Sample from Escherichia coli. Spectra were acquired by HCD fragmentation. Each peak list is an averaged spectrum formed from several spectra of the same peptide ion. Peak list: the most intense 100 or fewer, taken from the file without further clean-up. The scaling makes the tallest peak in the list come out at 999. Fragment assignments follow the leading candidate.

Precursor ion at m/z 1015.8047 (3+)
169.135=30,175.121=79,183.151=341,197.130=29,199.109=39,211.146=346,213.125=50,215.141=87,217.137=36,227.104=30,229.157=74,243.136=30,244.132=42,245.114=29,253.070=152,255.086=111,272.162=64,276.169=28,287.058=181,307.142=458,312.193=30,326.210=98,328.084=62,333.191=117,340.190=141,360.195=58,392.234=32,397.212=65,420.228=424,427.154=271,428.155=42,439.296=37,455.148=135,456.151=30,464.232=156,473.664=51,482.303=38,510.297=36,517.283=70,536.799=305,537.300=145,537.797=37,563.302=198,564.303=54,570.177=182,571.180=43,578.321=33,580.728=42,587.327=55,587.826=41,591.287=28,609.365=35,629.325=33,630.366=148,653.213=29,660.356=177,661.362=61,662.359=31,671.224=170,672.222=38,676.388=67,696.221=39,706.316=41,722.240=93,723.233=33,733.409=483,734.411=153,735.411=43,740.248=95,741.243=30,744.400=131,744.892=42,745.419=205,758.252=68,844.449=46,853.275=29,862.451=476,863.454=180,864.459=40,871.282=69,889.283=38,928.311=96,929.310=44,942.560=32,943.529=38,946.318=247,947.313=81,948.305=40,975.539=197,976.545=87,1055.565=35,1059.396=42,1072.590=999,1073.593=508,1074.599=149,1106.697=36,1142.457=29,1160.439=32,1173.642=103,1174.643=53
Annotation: 175.121 = y1 +R | 276.169 = y2 +T | 333.191 = y3 +G | 464.232 = y4 +M | 563.302 = y5 +V | 676.388 = y6 +L | 733.409 = y7 +G | 862.451 = y8 +E | 975.539 = y9 +L | 1072.590 = y10 +P | 536.799 = y10++ | 1173.642 = y11 +T | 587.327 = y11++ | 844.449 = y8-H2O | 1055.565 = y10-NH3 | 578.321 = y11-H2O++ | 312.193 = internal TPL | 340.190 = internal PLE | 397.212 = internal PLEG | 510.297 = internal PLEGL | 609.365 = internal PLEGLV | 537.300 = y10++ M+1 | 537.797 = y10++ M+2 | 564.303 = y5 M+1 | 587.826 = y11++ M+1 | 734.411 = y7 M+1 | 735.411 = y7 M+2 | 863.454 = y8 M+1 | 864.459 = y8 M+2 | 976.545 = y9 M+1 | 1073.593 = y10 M+1 | 1074.599 = y10 M+2 | 1174.643 = y11 M+1
Best hit: GSSLCAVQNGTSIDTSM[Oxidation]GM[Oxidation]TPLEGLVMGTR - 90%
Formula: C122H209N35O47S4; Matched intensity: 46%